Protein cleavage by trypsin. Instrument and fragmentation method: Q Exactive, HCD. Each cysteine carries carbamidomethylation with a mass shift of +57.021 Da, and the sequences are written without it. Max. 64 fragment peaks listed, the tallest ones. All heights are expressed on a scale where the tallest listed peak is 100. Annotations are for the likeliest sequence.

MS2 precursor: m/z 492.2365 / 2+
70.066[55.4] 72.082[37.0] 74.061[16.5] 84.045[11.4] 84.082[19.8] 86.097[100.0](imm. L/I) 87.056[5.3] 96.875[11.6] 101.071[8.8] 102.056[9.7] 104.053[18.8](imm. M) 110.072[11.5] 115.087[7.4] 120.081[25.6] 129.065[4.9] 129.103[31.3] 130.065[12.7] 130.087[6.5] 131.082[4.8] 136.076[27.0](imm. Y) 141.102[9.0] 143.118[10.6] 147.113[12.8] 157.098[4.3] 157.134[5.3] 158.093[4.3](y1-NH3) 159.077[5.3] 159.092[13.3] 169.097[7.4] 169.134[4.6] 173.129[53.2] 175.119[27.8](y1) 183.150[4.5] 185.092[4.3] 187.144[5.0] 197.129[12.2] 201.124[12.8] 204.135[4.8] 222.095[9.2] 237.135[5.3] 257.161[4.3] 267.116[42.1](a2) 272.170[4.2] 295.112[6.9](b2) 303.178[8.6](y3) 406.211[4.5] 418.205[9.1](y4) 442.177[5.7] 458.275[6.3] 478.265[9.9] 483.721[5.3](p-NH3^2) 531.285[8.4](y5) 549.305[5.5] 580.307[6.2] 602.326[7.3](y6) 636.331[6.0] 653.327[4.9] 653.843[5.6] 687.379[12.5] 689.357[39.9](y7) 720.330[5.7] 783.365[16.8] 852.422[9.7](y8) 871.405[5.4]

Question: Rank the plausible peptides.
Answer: MYSAIDAGR
Match confidence: 99%

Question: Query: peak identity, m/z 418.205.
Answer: The peak at m/z 418.205 is the ion y4, which here means the last 4 residues (DAGR), charge 1+.

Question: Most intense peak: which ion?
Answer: The ion at m/z 86.097 is imm. L/I, corresponding to the immonium ion of leucine or isoleucine.

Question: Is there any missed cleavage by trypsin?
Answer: Zero.